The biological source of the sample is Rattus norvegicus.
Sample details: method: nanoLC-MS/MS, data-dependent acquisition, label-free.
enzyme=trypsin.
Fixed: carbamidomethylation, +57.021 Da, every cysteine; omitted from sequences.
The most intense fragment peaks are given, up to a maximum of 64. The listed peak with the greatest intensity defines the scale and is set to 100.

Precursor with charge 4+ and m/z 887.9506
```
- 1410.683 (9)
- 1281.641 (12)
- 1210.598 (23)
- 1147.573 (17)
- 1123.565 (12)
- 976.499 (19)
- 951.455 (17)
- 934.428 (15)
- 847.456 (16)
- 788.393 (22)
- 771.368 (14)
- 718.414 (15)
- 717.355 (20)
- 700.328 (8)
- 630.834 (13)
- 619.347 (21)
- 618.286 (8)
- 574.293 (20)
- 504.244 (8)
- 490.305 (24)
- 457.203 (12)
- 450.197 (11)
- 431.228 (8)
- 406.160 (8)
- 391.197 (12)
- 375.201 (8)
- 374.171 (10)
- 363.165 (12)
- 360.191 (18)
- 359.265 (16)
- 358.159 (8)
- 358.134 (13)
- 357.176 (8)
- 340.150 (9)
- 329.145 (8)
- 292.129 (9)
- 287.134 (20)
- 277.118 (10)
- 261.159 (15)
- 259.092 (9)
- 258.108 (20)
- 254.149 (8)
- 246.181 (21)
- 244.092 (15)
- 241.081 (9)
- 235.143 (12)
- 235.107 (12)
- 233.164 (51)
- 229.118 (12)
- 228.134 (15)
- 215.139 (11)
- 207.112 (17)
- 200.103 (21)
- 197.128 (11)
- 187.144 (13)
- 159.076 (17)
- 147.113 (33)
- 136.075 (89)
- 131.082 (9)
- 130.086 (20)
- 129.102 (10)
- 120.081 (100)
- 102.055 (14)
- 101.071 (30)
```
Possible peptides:
1. FINENVAYLTIIASAQYVQEASFEEVEMLVK 99%
Modifications: none | Molecular formula: C162H250N36O51S | Monoisotopic mass: 3547.7796 Da | Precursor error: -1.8 ppm | Cleavages seen: 19 of 30 | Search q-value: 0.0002 | Protein match: Afamin (Afm, P36953) | Position in protein: 38-68 | Protein's organism: Rattus norvegicus | Precursor neutral mass: 3547.773 Da
Annotated peaks:
```
- 1410.683 (9) = y12
- 1281.641 (12) = y11
- 1210.598 (23) = y10
- 1147.573 (17) = b10-H2O
- 1123.565 (12) = y9
- 976.499 (19) = y8
- 951.455 (17) = b8
- 934.428 (15) = b8-NH3
- 847.456 (16) = y7
- 788.393 (22) = b7
- 771.368 (14) = b7-NH3
- 718.414 (15) = y6
- 717.355 (20) = b6
- 700.328 (8) = b6-NH3
- 630.834 (13) = ?
- 619.347 (21) = y5
- 618.286 (8) = b5
- 574.293 (20) = ?
- 504.244 (8) = b4
- 490.305 (24) = y4
- 457.203 (12) = internal NENV
- 450.197 (11) = internal SAQY
- 431.228 (8) = ?
- 406.160 (8) = internal FEE
- 391.197 (12) = internal QYV
- 375.201 (8) = b3
- 374.171 (10) = internal EML
- 363.165 (12) = internal AQY
- 360.191 (18) = ?
- 359.265 (16) = y3
- 358.159 (8) = internal EEV
- 358.134 (13) = internal NEN
- 357.176 (8) = internal INE
- 340.150 (9) = internal EEV-H2O
- 329.145 (8) = internal QEA
- 292.129 (9) = internal QY
- 287.134 (20) = internal SAQ
- 277.118 (10) = internal FE
- 261.159 (15) = b2
- 259.092 (9) = internal EE
- 258.108 (20) = internal QE
- 254.149 (8) = ?
- 246.181 (21) = y2
- 244.092 (15) = internal NE
- 241.081 (9) = internal EE-H2O
- 235.143 (12) = ?
- 235.107 (12) = internal AY
- 233.164 (51) = a2
- 229.118 (12) = internal EV
- 228.134 (15) = internal IN
- 215.139 (11) = internal LT
- 207.112 (17) = internal AY-CO
- 200.103 (21) = internal AQ
- 197.128 (11) = internal LT-H2O
- 187.144 (13) = internal LT-CO
- 159.076 (17) = internal AS
- 147.113 (33) = y1
- 136.075 (89) = Imm-Y
- 131.082 (9) = internal AS-CO
- 130.086 (20) = y1-NH3
- 129.102 (10) = y1-H2O
- 120.081 (100) = Imm-F
- 102.055 (14) = Imm-E
- 101.071 (30) = Imm-Q
```